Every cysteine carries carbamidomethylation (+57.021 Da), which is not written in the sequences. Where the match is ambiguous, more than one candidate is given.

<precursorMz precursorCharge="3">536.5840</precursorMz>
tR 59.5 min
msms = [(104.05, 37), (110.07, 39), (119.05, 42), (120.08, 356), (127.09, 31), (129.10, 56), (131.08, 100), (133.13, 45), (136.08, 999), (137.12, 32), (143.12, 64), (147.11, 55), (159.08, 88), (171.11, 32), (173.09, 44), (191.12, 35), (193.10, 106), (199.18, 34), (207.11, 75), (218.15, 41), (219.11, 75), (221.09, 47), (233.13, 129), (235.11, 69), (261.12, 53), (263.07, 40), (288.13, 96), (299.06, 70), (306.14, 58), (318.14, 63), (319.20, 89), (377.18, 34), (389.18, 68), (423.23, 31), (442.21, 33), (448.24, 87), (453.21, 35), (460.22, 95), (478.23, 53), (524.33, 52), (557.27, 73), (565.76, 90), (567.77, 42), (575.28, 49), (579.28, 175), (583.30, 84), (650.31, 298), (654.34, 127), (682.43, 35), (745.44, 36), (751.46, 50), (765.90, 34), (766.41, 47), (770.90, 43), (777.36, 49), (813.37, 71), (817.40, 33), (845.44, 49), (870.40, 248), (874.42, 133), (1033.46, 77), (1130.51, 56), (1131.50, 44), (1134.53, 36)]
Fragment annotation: immonium Y 136.08, immonium F 120.08, y6 650.31, y8 870.40, y5 579.28, int. PY-CO 233.13, int. YG-CO 193.10, a2 131.08, b3-H2O 288.13, b5-H2O 460.22, y10^2 565.76, y3 319.20, b2 159.08, y4 448.24, y9 1033.46, int. SF-CO 207.11, int. FA 219.11, b6-H2O 557.27, y7 813.37, int. SF 235.11, int. PYG 318.14, b3 306.14, y1-H2O 129.10, y10 1130.51, y1 147.11, int. PY 261.12, b5 478.23, b6 575.28, b8-H2O 777.36, int. YG 221.09, int. AT 173.09, y2 218.15, immonium M 104.05, int. FA-CO 191.12, b4 377.18
Matches:
- ASFATPYGYAMETAK - 99%
Calculated mass: 1606.7337 Da
Mass error: -2.2 ppm
Measured neutral mass: 1606.730 Da

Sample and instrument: Taxon: Homo sapiens. Proteins were digested with trypsin. Frag. method: HCD.